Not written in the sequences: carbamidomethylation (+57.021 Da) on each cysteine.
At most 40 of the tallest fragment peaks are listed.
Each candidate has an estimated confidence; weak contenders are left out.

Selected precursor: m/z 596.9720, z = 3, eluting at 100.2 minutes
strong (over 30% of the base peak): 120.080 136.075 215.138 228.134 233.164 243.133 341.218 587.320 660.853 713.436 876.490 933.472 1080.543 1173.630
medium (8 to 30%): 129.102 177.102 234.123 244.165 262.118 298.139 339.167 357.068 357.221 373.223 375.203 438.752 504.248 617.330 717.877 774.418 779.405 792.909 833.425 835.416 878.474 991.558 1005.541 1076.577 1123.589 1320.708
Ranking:
* GFYEGIMLVDGFKGQK: good
Chemical formula: C83H125N19O23S
Calculated monoisotopic mass: 1787.8916 Da
Mass error: +1.4 ppm
Matched intensity: 17%
Source protein: Leucine--tRNA ligase, cytoplasmic (LARS1, Q9P2J5)
Residues: 471-486
Species: Homo sapiens
Measured neutral mass: 1787.894 Da
Residues whose order the peaks leave open: G1-F2, Y3-M7, D10-K16
Fragment matches: 120.080 (F immonium) | 129.102 (y1-H2O) | 136.075 (Y immonium) | 177.102 (a2) | 779.405 (y7) | 792.909 (y14++) | 878.474 (y8) | 991.558 (y9)
Probable second peptide in the scan: IEINFPAEYPFKPPK (3+, m/z 597.32): 243.133 (b2) | 244.165 (y2) | 341.218 (y3) | 617.330 (b5) | 713.436 (y6) | 1005.541 (y8) | 1076.577 (y9) | 1173.630 (y10)

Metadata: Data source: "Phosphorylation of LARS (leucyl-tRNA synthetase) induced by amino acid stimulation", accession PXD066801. The sample was taken from Homo sapiens. The sample: strain: HEK293T; material: cells; genotype: overexpression of FLAG-tagged LARS; extract: anti-FLAG affinity purification, in-gel digest of LARS band. Protein cleavage by trypsin. These spectra were measured on Orbitrap Eclipse.